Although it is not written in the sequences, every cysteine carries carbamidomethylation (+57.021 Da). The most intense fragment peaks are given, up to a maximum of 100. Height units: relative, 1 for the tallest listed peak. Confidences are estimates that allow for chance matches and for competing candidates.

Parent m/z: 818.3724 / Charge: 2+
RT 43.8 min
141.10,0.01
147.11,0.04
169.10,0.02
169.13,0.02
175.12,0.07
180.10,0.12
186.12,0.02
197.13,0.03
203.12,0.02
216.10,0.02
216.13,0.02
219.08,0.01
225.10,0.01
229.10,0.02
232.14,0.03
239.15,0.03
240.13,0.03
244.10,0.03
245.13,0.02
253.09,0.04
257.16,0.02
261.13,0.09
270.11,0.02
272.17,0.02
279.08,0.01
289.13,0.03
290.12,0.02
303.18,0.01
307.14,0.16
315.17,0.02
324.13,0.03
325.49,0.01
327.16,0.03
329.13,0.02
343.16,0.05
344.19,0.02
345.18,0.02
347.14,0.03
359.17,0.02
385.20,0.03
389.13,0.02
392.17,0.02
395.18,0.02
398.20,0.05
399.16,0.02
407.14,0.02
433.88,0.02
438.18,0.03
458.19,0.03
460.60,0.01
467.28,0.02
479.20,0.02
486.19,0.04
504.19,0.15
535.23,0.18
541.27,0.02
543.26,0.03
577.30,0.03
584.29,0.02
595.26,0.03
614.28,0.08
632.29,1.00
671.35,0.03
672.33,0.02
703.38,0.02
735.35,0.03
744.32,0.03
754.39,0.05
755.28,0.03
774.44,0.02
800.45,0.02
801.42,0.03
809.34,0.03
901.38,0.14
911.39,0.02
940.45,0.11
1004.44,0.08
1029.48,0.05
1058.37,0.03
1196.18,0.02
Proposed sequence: LM[Oxidation]MSQKPGDPPMCK
Reliability: 0.80
Competing matches: LMM[Oxidation]SQKPGDPPMCK - 0.15
Same sequence; the site is what is uncertain.
Identified fragments (top candidate):
147.11	y1
197.13	b2-64
216.10	internal SQ
219.08	internal MS
229.10	internal PM
257.16	internal QK
261.13	b2
270.11	internal PGD
289.13	y2-18
290.12	y2-17
307.14	y2
329.13	internal MSQ-18
344.19	internal SQK
347.14	internal MSQ
389.13	internal PMC
392.17	b3
398.20	internal KPGD
438.18	y3
479.20	b4
486.19	internal PPMC
535.23	y4
543.26	b5-64
614.28	y11-17^2+
632.29	y5
671.35	b6-64
735.35	b6
901.38	y8
940.45	b9-64
1004.44	b9
1029.48	y9

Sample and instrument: Conditions of this sample: organism: Cuerna striata; material: spermatostyles (pooled from several males); extract: SDS-PAGE gel slice, in-gel tryptic digest; fraction: gel slice 2. Proteins were cut into peptides with trypsin. Run on Orbitrap Fusion Lumos.